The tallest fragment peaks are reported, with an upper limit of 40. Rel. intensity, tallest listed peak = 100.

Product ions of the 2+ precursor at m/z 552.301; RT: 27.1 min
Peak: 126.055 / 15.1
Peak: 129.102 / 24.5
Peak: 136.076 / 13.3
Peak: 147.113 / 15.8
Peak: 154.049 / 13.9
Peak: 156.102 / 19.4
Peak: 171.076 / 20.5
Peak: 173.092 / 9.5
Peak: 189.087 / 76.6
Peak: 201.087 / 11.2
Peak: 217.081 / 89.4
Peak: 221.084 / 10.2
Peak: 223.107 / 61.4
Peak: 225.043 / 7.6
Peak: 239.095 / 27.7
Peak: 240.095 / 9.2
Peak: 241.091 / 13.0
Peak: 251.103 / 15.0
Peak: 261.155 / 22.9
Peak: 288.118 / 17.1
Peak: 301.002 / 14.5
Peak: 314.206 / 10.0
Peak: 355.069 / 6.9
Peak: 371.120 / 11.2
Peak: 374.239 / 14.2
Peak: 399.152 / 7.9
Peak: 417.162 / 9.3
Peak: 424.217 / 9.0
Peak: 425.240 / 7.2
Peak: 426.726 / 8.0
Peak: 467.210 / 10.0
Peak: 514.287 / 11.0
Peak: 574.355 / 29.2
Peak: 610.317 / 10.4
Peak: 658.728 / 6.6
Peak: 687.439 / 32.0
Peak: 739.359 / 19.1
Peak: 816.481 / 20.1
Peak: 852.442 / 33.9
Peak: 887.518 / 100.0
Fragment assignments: 147.113 -> y1 +K, 261.155 -> y2 +N, 374.239 -> y3 +I, 574.355 -> y4 +K[Lactyl], 687.439 -> y5 +L, 816.481 -> y6 +E, 887.518 -> y7 +A, 217.081 -> b2 +SE, 288.118 -> b3 +A, 417.162 -> b4 +E, 129.102 -> y1-H2O, 399.152 -> b4-H2O, 189.087 -> a2, 173.092 -> int. EA-CO, 201.087 -> int. EA, 314.206 -> int. LK[Lactyl], 514.287 -> int. AELK[Lactyl]
Suggested sequence: SEAELK[Lactyl]INK
P(correct): 0.90
Monoisotopic mass: 1102.5870 Da | Backbone bonds with an ion: 7 of 8 | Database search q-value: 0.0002 | Protein: Cytochrome P450 6k1 (LOC113217700, A0A6J1TJ08) | Observed mass: 1102.587 Da

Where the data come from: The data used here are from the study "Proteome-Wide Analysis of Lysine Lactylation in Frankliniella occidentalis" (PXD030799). Origin (species): Frankliniella sp. BIOUG14947-G11. Experimental condition: material: whole insect; extract: anti-lactyllysine immunoaffinity enrichment. The peptides come from proteins digested with trypsin. The mass spectrometer used was Q Exactive HF, with HCD as the fragmentation method.